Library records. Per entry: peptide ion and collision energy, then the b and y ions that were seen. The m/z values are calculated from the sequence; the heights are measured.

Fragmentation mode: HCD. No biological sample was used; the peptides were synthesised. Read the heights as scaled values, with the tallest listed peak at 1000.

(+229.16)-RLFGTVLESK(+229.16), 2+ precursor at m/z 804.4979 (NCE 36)
376.276 : 49 <y1>
386.271 : 21 <b1>
463.308 : 31 <y2>
499.355 : 2 <b2>
508.826 : 3 <b7²⁺>
592.350 : 11 <y3>
646.424 : 3 <b3>
705.434 : 11 <y4>
804.493 : 1000 <b5>
903.561 : 3 <b6>
905.551 : 3 <y6>
962.572 : 10 <y7>
1016.645 : 4 <b7>
1109.640 : 11 <y8>
1145.688 : 17 <b8>
1222.724 : 20 <y9>
1232.720 : 5 <b9>

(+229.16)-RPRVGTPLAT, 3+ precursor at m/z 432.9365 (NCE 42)
120.066 : 1000 <y1>
191.103 : 133 <y2>
193.639 : 71 <b1²⁺>
320.216 : 82 <b3²⁺>
386.271 : 112 <b1>
398.261 : 224 <b5²⁺>
448.785 : 184 <b6²⁺>
483.324 : 82 <b2>
497.311 : 214 <b7²⁺>
553.853 : 102 <b8²⁺>
993.616 : 71 <b7>

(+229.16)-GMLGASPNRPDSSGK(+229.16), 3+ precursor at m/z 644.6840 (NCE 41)
287.192 : 460 <b1>
376.276 : 210 <y1>
410.224 : 60 <y6²⁺>
418.232 : 610 <b2>
433.297 : 330 <y2>
488.275 : 50 <y7²⁺>
520.329 : 280 <y3>
531.316 : 320 <b3>
557.305 : 260 <b9²⁺>
588.338 : 640 <b4>
593.823 : 80 <y9²⁺>
607.361 : 1000 <y4>
637.339 : 80 <y10²⁺>
659.375 : 670 <b5>
663.345 : 660 <b11²⁺>
672.857 : 40 <y11²⁺>
701.368 : 230 <y12²⁺>
722.388 : 230 <y5>
746.407 : 800 <b6>
750.377 : 40 <b13²⁺>
757.910 : 150 <y13²⁺>
778.888 : 40 <b14²⁺>
819.441 : 910 <y6>
823.430 : 90 <y14²⁺>
957.503 : 150 <b8>
975.542 : 60 <y7>
1186.638 : 50 <y9>
1273.670 : 30 <y10>
1325.683 : 30 <b11>
1401.728 : 70 <y12>

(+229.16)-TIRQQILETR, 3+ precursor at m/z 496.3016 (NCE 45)
175.119 : 1000 <y1>
276.167 : 880 <y2>
300.705 : 140 <b3²⁺>
331.218 : 410 <b1>
364.734 : 90 <b4²⁺>
405.209 : 140 <y3>
428.764 : 340 <b5²⁺>
444.302 : 250 <b2>
485.306 : 130 <b6²⁺>
518.293 : 280 <y4>
522.301 : 10 <y8²⁺>
541.848 : 70 <b7²⁺>
578.844 : 10 <y9²⁺>
600.403 : 100 <b3>
606.369 : 50 <b8²⁺>
631.377 : 140 <y5>
656.893 : 20 <b9²⁺>
728.462 : 50 <b4>
759.436 : 80 <y6>
856.520 : 30 <b5>
887.495 : 90 <y7>
969.604 : 20 <b6>

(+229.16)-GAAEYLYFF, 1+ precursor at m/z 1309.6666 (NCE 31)
287.192 : 40 <b1>
313.155 : 10 <y2>
358.229 : 130 <b2>
429.266 : 150 <b3>
558.308 : 720 <b4>
721.372 : 1000 <b5>
834.456 : 990 <b6>
997.519 : 590 <b7>
1144.588 : 150 <b8>

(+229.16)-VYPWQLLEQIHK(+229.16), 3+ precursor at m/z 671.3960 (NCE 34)
257.171 : 380 <y2²⁺>
313.713 : 100 <y3²⁺>
329.239 : 110 <b1>
376.276 : 500 <y1>
377.742 : 50 <y4²⁺>
442.264 : 100 <y5²⁺>
492.302 : 390 <b2>
498.806 : 80 <y6²⁺>
513.335 : 1000 <y2>
555.348 : 60 <y7²⁺>
589.355 : 50 <b3>
626.419 : 290 <y3>
754.477 : 170 <y4>
760.943 : 50 <y10²⁺>
775.434 : 220 <b4>
818.956 : 30 <b11²⁺>
842.475 : 40 <y11²⁺>
883.520 : 220 <y5>
903.493 : 380 <b5>
996.604 : 100 <y6>
1016.577 : 230 <b6>
1109.688 : 50 <y7>
1129.661 : 80 <b7>
1258.703 : 80 <b8>
1386.762 : 60 <b9>
1499.846 : 20 <b10>

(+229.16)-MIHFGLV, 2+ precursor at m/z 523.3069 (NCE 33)
231.170 : 50 <y2>
361.211 : 50 <b1>
379.715 : 170 <b4²⁺>
408.225 : 1000 <b5²⁺>
435.260 : 10 <y4>
464.767 : 150 <b6²⁺>
474.295 : 260 <b2>
611.354 : 310 <b3>
758.422 : 20 <b4>
815.444 : 40 <b5>

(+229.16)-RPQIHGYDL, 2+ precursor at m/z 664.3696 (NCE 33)
247.129 : 40 <y2>
362.737 : 10 <b4²⁺>
386.271 : 100 <b1>
431.266 : 280 <b5²⁺>
459.777 : 250 <b6²⁺>
541.309 : 230 <b7²⁺>
598.822 : 1000 <b8²⁺>
604.273 : 100 <y5>
611.383 : 30 <b3>
717.357 : 20 <y6>
724.467 : 70 <b4>
861.526 : 40 <b5>
918.547 : 10 <b6>
942.468 : 50 <y8>

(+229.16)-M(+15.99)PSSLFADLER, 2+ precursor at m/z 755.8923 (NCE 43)
175.119 : 820 <y1>
304.162 : 80 <y2>
377.206 : 130 <b1>
417.246 : 1000 <y3>
532.273 : 110 <y4>
603.310 : 90 <y5>
648.322 : 50 <b4>
750.378 : 80 <y6>
761.406 : 70 <b5>
863.462 : 70 <y7>
908.475 : 20 <b6>
950.494 : 110 <y8>
1037.526 : 50 <y9>
1134.579 : 380 <y10>

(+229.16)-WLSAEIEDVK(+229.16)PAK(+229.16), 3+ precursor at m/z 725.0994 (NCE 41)
376.276 : 380 <y1>
416.250 : 540 <b1>
447.313 : 100 <y2>
451.315 : 100 <y4²⁺>
500.850 : 320 <y5²⁺>
529.334 : 260 <b2>
544.366 : 1000 <y3>
558.363 : 40 <y6²⁺>
616.366 : 210 <b3>
622.884 : 30 <y7²⁺>
679.426 : 30 <y8²⁺>
687.403 : 160 <b4>
743.948 : 10 <y9²⁺>
779.466 : 20 <y10²⁺>
815.466 : 60 <b10²⁺>
816.445 : 350 <b5>
822.982 : 30 <y11²⁺>
879.524 : 30 <y12²⁺>
901.624 : 80 <y4>
929.529 : 80 <b6>
1000.692 : 30 <y5>
1058.572 : 60 <b7>
1115.719 : 20 <y6>
1173.599 : 210 <b8>
1244.761 : 40 <y7>
1272.667 : 50 <b9>
1357.846 : 10 <y8>
1486.888 : 10 <y9>

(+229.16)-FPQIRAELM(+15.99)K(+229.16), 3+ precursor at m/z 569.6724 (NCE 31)
376.276 : 250 <y1>
377.239 : 750 <b1>
436.271 : 250 <b5²⁺>
523.311 : 250 <y2>
536.311 : 500 <b7²⁺>
602.350 : 500 <b3>
665.889 : 1000 <y9²⁺>

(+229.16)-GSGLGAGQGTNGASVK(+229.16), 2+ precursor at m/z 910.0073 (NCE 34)
287.192 : 140 <b1>
374.224 : 170 <b2>
376.276 : 1000 <y1>
431.245 : 230 <b3>
475.344 : 290 <y2>
544.329 : 510 <b4>
562.376 : 510 <y3>
601.351 : 330 <b5>
633.413 : 100 <y4>
672.388 : 450 <b6>
690.435 : 290 <y5>
729.409 : 200 <b7>
766.915 : 30 <y15²⁺>
804.478 : 250 <y6>
857.468 : 390 <b8>
905.525 : 150 <y7>
914.489 : 140 <b9>
962.547 : 460 <y8>
1015.537 : 170 <b10>
1090.605 : 90 <y9>
1129.580 : 190 <b11>
1147.627 : 320 <y10>
1186.601 : 90 <b12>
1218.664 : 140 <y11>
1257.639 : 220 <b13>
1275.685 : 330 <y12>
1344.671 : 190 <b14>
1443.739 : 180 <b15>
1445.791 : 100 <y14>
1532.823 : 70 <y15>

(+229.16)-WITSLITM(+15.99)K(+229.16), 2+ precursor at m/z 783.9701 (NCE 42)
376.276 : 350 <y1>
416.250 : 1000 <b1>
523.311 : 30 <y2>
529.334 : 360 <b2>
624.359 : 40 <y3>
630.381 : 200 <b3>
717.413 : 300 <b4>
737.443 : 20 <y4>
830.497 : 230 <b5>
943.581 : 130 <b6>
1038.607 : 10 <y7>
1044.629 : 50 <b7>